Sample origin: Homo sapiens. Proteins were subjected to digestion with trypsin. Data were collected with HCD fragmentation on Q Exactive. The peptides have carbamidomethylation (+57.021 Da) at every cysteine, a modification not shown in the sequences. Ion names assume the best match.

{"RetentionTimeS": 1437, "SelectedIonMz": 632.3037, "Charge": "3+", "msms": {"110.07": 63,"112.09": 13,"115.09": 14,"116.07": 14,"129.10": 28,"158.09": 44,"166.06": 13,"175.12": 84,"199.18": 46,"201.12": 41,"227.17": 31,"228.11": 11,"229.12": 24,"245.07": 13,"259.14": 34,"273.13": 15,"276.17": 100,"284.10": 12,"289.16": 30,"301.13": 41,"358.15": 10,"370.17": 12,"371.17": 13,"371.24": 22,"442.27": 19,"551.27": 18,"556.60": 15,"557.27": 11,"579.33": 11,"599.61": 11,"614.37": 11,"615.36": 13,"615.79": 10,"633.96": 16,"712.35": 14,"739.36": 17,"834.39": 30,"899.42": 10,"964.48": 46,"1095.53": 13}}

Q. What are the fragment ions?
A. 175.12 is y1; 371.24 is y3; 442.27 is y4; 579.33 is y5; 739.36 is y6; 1095.53 is y9; 712.35 is y12²⁺; 229.12 is b2; 158.09 is y1-NH3; 201.12 is a2; 110.07 is imm. H; 112.09 is imm. R-NH3

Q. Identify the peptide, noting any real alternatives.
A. VENEAEKDLQCHAPVR
Est. probability: 99%

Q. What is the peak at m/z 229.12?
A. Peak m/z 229.12 -> b2: the first 2 residues (VE), charge 1+.